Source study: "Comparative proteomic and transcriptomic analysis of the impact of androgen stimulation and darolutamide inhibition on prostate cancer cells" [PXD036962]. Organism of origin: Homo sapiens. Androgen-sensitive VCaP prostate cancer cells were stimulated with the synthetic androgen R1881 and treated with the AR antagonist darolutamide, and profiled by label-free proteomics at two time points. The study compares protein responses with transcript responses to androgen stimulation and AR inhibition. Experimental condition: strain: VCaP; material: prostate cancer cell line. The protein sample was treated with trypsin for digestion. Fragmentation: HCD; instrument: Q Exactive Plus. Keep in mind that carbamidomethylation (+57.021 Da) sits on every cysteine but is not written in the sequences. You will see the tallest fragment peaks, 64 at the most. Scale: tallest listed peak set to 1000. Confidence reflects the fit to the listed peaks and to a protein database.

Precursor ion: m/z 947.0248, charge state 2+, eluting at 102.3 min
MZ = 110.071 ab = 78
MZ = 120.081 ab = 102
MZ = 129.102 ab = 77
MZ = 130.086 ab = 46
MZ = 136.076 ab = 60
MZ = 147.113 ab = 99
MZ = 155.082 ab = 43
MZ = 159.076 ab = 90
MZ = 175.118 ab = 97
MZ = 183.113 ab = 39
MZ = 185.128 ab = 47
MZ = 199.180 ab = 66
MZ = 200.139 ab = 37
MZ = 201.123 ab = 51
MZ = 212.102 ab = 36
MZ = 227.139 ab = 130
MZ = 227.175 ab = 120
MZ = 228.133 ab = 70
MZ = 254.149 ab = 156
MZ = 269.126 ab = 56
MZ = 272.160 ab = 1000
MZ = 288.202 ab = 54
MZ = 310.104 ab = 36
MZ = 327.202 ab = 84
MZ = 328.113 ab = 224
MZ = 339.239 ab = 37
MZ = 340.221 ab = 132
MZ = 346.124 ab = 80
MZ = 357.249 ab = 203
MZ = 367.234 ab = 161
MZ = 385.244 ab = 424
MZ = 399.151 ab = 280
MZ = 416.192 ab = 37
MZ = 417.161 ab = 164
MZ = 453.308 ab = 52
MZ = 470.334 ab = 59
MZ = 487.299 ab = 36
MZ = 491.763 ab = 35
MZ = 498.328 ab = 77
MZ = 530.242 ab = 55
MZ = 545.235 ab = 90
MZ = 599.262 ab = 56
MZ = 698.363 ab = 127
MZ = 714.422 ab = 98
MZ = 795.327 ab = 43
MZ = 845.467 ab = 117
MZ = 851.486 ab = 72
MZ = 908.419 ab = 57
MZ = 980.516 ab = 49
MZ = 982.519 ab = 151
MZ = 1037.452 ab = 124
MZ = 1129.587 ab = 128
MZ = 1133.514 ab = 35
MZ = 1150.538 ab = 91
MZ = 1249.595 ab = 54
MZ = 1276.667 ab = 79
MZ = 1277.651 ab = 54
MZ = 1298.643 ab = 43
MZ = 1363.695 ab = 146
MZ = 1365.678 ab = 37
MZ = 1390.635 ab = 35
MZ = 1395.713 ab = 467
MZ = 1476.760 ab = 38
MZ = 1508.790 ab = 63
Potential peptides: {"SALLLPGNFESYLELVK": 0.99}
Monoisotopic mass: 1892.0295 Da | Bond coverage: 7 of 16 | Taxon: Homo sapiens | Precursor neutral mass: 1892.035 Da | Order not shown by the fragments: S1-A2, P6-E10, Y12-V16
Labelled peaks:
mz,ion
120.081,F immonium
129.102,y1-18
130.086,y1-17
136.076,Y immonium
147.113,y1
155.082,int PG
159.076,b2
185.128,int AL
199.180,int LL-28
227.175,int LL
254.149,b3-18
269.126,int PGN
272.160,b3
357.249,a4
367.234,b4-18
385.244,b4
416.192,int PGNF
470.334,a5
498.328,b5
545.235,int PGNFE
698.363,y12(2+)
851.486,y7
1129.587,b11
1395.713,y12
1508.790,y13